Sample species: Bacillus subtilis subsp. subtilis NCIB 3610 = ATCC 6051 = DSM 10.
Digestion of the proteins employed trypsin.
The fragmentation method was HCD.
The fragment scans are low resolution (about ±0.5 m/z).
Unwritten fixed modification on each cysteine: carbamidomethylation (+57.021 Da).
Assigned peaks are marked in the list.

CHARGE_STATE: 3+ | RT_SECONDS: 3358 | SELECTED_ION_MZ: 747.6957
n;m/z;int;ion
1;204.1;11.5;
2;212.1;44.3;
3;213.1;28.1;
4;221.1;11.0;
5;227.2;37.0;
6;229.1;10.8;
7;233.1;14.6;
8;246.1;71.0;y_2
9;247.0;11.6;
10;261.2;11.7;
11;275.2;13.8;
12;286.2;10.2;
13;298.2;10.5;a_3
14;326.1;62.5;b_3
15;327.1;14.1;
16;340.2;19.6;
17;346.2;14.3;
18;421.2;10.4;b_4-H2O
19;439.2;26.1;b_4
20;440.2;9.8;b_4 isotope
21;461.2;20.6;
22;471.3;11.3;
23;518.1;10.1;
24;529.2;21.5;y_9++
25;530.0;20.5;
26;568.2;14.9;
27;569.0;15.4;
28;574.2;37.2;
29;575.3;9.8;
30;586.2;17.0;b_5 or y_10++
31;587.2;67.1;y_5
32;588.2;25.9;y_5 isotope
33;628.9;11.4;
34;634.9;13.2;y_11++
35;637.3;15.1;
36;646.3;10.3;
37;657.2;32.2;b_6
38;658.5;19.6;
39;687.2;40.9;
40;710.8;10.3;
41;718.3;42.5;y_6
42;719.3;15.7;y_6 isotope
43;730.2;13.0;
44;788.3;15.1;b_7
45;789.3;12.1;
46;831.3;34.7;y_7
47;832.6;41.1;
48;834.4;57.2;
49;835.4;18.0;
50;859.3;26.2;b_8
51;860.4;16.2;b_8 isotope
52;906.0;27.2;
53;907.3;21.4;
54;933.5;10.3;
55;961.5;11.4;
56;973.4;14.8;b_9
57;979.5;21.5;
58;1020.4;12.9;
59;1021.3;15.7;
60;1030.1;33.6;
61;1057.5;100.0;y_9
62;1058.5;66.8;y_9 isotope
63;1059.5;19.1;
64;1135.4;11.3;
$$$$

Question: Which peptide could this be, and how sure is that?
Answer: DPIIFAMANPNPEIMPEDAR
Conf.: 99%
Close rivals: none close

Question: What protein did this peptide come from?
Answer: Bifunctional malic/malolactic enzyme (ytsJ, O34962), residues 278 to 297.